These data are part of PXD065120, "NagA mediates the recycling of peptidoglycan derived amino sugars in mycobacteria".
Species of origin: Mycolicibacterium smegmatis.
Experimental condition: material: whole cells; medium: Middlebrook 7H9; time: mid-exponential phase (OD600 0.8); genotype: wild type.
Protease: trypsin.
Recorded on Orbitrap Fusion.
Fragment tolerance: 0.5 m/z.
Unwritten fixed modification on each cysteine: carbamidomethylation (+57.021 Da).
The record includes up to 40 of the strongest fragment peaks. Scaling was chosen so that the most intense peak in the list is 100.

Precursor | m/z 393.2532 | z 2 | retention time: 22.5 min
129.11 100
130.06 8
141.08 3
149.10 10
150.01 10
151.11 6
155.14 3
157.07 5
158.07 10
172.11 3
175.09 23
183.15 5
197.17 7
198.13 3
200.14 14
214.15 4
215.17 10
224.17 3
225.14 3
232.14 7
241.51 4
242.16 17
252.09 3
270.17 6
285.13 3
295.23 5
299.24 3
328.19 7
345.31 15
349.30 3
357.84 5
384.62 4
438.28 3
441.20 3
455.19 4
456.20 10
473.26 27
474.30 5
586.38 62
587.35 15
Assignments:
y(1)-H2O: 157.07
y(1)-NH3: 158.07
a(2): 172.11
y(1): 175.09
b(2)-NH3: 183.15
b(2): 200.14
y(2)-H2O: 214.15
y(2)-NH3: 215.17
y(2): 232.14
b(3)-H2O: 295.23
y(3)-NH3: 328.19
y(3): 345.31
b(4): 441.20
y(4)-NH3: 456.20
y(4): 473.26
y(4) isotope: 474.30
y(5): 586.38
y(5) isotope: 587.35
Best candidate: AKLQIGR
P(correct): 0.99
Alternative assignments: -
Molecular formula: C34H64N12O9; Error: -0.1 ppm; Matched intensity: 52%; Order not shown by the fragments: A1-K2